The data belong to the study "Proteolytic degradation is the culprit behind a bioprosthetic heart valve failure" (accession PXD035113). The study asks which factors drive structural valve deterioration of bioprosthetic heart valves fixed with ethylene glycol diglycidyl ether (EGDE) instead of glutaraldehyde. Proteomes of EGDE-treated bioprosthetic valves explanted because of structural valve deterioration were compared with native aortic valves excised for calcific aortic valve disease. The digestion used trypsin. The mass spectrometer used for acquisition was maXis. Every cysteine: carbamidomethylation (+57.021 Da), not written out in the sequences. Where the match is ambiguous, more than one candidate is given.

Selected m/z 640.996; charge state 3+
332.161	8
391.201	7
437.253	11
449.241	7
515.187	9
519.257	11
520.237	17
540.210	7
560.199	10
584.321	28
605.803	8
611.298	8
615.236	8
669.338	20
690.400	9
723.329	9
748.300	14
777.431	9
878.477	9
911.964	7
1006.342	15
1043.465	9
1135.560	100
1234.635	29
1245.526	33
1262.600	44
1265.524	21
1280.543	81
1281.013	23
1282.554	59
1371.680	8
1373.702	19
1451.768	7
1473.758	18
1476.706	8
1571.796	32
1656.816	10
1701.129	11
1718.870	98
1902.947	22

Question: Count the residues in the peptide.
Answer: Residue count: 17.

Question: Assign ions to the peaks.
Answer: [(690.400, "y6"), (777.431, "y7"), (878.477, "y8"), (1135.560, "y10"), (1234.635, "y11"), (1371.680, "y12"), (1571.796, "y14"), (1718.870, "y15"), (449.241, "b4"), (332.161, "b3-H2O"), (669.338, "b6-H2O"), (437.253, "int(VTHV)")]

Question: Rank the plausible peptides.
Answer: TTFVTHVPCTSCAAIKK [very strong]

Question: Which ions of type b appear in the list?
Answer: b4.